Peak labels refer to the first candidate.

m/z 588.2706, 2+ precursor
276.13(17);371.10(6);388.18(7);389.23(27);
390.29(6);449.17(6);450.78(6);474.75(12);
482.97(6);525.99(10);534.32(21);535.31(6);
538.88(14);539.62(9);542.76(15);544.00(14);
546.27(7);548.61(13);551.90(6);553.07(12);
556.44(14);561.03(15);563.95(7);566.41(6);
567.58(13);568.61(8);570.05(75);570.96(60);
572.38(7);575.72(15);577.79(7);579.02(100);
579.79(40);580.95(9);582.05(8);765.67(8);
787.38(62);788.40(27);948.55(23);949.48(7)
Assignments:
y7+ 787.38
y8++ 450.78
b2+ 276.13
b3+ 389.23
b3-H2O+ 371.10
precursor-H2O++ 579.02
y7+ M+1 788.40
Best hit: GW[Dioxidation]IPGNEENK, probability 0.35; else something unlisted, probability 0.65
Measured neutral mass: 1174.527 Da

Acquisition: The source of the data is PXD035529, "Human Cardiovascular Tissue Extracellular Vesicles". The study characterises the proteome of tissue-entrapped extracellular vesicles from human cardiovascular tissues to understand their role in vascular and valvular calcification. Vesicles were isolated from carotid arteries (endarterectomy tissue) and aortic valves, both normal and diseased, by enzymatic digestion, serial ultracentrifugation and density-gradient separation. Tissue enzymatic digestion, serial (ultra)centrifugation, iodixanol density-gradient EV isolation; peptides on Easy-nLC1000 with C18 trap and EASY-Spray column, 90 min gradient, Orbitrap Fusion Lumos, CID ion-trap MS/MS, iodixanol mass excluded. The sample: organism: Homo sapiens; material: carotid artery tissue extracellular vesicles. Proteins were digested with trypsin. MS instrument: Orbitrap Fusion Lumos | fragmentation: CID. Fragment masses are of low resolution, good to about 0.5 m/z.